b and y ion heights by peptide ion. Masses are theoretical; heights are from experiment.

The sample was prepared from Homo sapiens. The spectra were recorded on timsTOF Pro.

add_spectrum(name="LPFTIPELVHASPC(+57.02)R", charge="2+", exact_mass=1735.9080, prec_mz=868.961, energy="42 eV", msms=[(590.271,100.0,"y5+"),(727.330,74.1,"y6+"),(459.260,71.7,"b4+"),(1165.578,59.0,"y10+"),(519.234,53.6,"y4+"),(826.399,48.2,"y7+"),(939.483,39.8,"y8+"),(572.344,31.9,"b5+")])

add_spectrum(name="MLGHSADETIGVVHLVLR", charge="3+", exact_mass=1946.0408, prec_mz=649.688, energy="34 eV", msms=[(528.245,100.0,"b10++"),(319.211,89.1,"y5++"),(439.212,72.7,"b4+"),(556.756,72.1,"b11++"),(892.573,70.3,"y8+"),(942.399,70.3,"b9+"),(526.244,69.1,"b5+"),(597.281,65.5,"b6+"),(851.965,61.2,"y16++"),(780.896,57.0,"b15++"),(724.354,54.5,"b14++"),(387.271,54.0,"y3+"),(637.414,54.0,"y5+"),(754.925,52.7,"y14++"),(503.332,50.3,"y9++"),(823.455,50.3,"y15++"),(835.551,50.3,"y7+"),(1005.657,47.3,"y9+"),(712.308,46.7,"b7+"),(1106.704,46.1,"y10+"),(500.355,44.8,"y4+"),(1350.774,44.8,"y12+"),(736.483,44.2,"y6+"),(830.430,44.2,"b16++"),(553.856,35.2,"y10++"),(675.891,33.9,"y12++"),(841.351,30.9,"b8+"),(1112.504,26.7,"b11+"),(1211.573,23.6,"b12+")])

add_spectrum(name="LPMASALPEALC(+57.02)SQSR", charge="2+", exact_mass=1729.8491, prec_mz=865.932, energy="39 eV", msms=[(684.375,100.0,"b7+"),(1318.642,52.2,"y12+"),(1047.489,50.2,"y9+"),(910.470,48.3,"b9+"),(500.254,47.3,"b5+"),(262.151,44.4,"y2+"),(1160.573,40.5,"y10+"),(821.393,40.0,"y7+"),(950.436,37.1,"y8+"),(1389.679,37.1,"y13+"),(413.222,32.2,"b4+"),(571.291,29.3,"b6+"),(981.507,27.3,"b10+"),(637.272,25.9,"y5+"),(750.356,24.4,"y6+")])

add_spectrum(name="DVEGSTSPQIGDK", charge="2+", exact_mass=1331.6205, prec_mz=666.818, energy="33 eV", msms=[(432.245,100.0,"y4+"),(845.436,63.9,"y8+"),(319.161,61.8,"y3+"),(901.390,52.8,"b9+"),(657.357,49.3,"y6+"),(932.468,45.8,"y9+"),(1118.532,45.1,"y11+"),(989.490,38.9,"y10+"),(488.199,27.1,"b5+"),(744.389,20.8,"y7+"),(1014.474,7.6,"b10+")])

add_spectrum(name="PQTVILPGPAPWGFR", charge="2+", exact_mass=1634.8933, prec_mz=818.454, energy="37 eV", msms=[(984.505,100.0,"y9+"),(652.403,93.1,"b6+"),(539.319,72.5,"b5+"),(974.567,70.4,"b10+"),(327.166,61.9,"b3+"),(426.235,58.2,"b4+"),(226.119,57.1,"b2+"),(1309.742,48.1,"y12+"),(662.341,42.3,"y5+"),(749.456,40.7,"b7+"),(1097.589,40.7,"y10+"),(733.378,40.2,"y6+"),(887.452,27.5,"y8+"),(830.431,23.8,"y7+"),(1210.673,22.8,"y11+"),(1410.789,5.3,"y13+")])